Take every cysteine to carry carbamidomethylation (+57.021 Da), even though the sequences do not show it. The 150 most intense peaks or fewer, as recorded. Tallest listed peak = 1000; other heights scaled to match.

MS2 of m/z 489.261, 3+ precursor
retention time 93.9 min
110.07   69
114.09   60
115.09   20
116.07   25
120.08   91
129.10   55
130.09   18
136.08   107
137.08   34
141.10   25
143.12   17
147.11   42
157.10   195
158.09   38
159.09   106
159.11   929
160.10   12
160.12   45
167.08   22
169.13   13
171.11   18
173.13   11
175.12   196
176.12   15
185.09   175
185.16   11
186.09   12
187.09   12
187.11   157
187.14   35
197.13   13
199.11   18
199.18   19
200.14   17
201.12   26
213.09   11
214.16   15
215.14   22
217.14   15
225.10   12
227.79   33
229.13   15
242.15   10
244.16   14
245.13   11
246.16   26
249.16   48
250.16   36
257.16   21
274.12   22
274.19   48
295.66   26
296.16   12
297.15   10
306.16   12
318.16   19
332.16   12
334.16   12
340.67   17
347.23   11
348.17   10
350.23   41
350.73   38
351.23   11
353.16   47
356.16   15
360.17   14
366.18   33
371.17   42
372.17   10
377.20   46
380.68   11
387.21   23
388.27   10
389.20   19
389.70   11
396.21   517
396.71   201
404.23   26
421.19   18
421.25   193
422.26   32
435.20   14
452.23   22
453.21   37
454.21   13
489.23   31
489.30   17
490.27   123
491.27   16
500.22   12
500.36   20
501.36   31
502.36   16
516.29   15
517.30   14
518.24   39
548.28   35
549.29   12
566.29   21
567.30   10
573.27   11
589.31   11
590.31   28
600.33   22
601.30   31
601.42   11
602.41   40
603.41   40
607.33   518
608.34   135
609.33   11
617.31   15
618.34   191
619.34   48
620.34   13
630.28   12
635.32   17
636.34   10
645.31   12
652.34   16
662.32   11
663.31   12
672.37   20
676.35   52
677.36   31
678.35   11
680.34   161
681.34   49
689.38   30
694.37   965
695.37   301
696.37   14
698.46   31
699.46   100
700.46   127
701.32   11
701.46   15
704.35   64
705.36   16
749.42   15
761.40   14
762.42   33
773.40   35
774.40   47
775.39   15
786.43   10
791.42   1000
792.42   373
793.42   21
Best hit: DIHSINPAQLMAR (very likely)
PTMs: none
Elemental formula: C62H104N20O19S
Theoretical neutral mass: 1464.7507 Da
Share of listed intensity explained: 13%
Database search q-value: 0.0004
From protein: STARD3 N-terminal-like protein (Stard3nl, Q9DCI3)
Residues: 24-36
Observed mass: 1464.761 Da
Annotated peaks: imm. H 110.07, y1-NH3 158.09, y1 175.12, y1 isotope 176.12, a2 201.12, y2-NH3 229.13, y2 246.16, b6-NH3(2+) 332.16, b6(2+) 340.67, b3-H2O 348.17, y3-NH3 360.17, b3 366.18, y3 377.20, b7-NH3(2+) 380.68, b7(2+) 389.20, b7(2+) isotope 389.70, b4-H2O 435.20, b4 453.21, b4 isotope 454.21, b5-H2O 548.28, b5-H2O isotope 549.29, b5 566.29, b5 isotope 567.30, y5 618.34, y5 isotope 619.34, y5 2nd isotope 620.34, a6 652.34, b6-H2O 662.32, b6-NH3 663.31, b6 680.34, b6 isotope 681.34, y6 689.38, y7 786.43

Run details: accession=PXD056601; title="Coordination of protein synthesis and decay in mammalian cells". The sample originates from Mus musculus. The proteins had been digested by trypsin. Spectra were acquired by HCD fragmentation; the instrument was Orbitrap Exploris 480.